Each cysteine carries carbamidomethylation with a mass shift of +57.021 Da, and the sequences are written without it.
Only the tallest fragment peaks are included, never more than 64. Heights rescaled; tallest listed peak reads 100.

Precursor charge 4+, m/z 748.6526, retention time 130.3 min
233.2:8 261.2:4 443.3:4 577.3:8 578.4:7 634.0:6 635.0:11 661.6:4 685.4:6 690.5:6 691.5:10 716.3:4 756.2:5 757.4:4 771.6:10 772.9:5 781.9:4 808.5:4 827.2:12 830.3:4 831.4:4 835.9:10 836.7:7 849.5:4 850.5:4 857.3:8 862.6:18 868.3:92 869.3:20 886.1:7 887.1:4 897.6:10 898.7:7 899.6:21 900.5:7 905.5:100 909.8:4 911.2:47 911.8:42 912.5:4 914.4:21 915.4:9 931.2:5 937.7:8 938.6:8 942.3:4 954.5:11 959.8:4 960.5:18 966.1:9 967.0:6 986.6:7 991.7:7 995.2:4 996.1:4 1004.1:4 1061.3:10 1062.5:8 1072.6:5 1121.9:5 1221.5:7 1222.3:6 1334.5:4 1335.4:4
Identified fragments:
868.3,y22^3
911.2,y23^3
914.4,y8
960.5,y24^3
954.5,y16^2
1061.3,y9
835.9,y21^3
915.4,y8 isotope
966.1,b16^2
857.3,y7
1062.5,y9 isotope
233.2,a2
1221.5,y10
886.1,b15^2
685.4,y5
1222.3,y10 isotope
1072.6,y18^2
772.9,b13^2
1334.5,y11
261.2,b2
1335.4,y11 isotope
716.3,b12^2
1004.1,y17^2
849.5,y14^2
443.3,y3
Candidates, best first:
#1 LFEPYVVHVLPHLLLCFGDGNQYVR[+6.0201]	strong, 90%
Modifications: a heavy SILAC label on R25
Calculated mass: 2990.5572 Da
Mass error: +8.0 ppm
Explained intensity: 44%
Protein match: Stalled ribosome sensor GCN1 (GCN1, Q92616)
Protein's organism: Homo sapiens
Neutral mass: 2990.581 Da
Order not shown by the fragments: Y5-V7, L10-P11, D19-G20, N21-Q22, Y23-R25

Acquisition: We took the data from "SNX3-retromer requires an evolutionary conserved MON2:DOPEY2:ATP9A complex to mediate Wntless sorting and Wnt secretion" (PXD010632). Species of origin: Homo sapiens. Sample details: strain: RPE-1; material: cell lysate; extract: GFP nanotrap immunoprecipitation; silac channels: GFP (light), GFP-SNX3 (medium), GFP-SNX12 (heavy). The digest was prepared with trypsin. Spectra from LTQ Orbitrap Velos, fragmentation method CID. Fragment masses are of low resolution, good to about 0.5 m/z.